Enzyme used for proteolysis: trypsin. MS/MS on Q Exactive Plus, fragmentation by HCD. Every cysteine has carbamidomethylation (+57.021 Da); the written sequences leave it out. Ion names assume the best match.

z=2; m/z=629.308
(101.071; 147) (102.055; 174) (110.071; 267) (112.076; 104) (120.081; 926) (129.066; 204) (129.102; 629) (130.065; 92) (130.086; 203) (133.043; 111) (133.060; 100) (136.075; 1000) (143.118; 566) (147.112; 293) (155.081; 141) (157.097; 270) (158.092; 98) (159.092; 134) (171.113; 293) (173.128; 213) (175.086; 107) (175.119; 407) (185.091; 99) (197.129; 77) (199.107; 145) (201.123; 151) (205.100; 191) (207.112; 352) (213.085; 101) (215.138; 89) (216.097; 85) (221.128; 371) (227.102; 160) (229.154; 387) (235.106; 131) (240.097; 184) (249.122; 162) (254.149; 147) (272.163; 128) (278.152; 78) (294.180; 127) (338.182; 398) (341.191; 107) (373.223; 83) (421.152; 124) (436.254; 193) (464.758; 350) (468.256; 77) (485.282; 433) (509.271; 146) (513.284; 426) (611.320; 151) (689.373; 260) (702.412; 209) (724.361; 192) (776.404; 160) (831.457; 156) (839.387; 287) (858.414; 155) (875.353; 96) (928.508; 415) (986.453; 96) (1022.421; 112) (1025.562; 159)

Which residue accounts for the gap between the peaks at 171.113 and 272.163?
The interval measures 101.050 and matches threonine (T), residue mass 101.048.

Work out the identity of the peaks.
  147.112 y1 +K
  294.180 y2 +F
  509.271 y5 +GSA
  724.361 y7 +SQ
  839.387 y8 +D
  986.453 y9 +F
  171.113 b2 +GL
  272.163 b3 +T
  129.102 y1-H2O
  130.086 y1-NH3
  254.149 b3-H2O
  143.118 a2
  216.097 GSA internal
  101.071 Q immonium
  120.081 F immonium

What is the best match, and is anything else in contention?
GLTFDSQGSAFK
Reliability: 0.99

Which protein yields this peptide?
ABC transporter G family member 11 (ABCG11, Q8RXN0), residues 596 to 607.

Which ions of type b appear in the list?
b2 and b3.

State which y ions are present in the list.
y1, y2, y5, y7, y8 and y9.

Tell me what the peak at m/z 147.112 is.
The peak at m/z 147.112 comes from y1, that is, the last residue (K), charge 1+.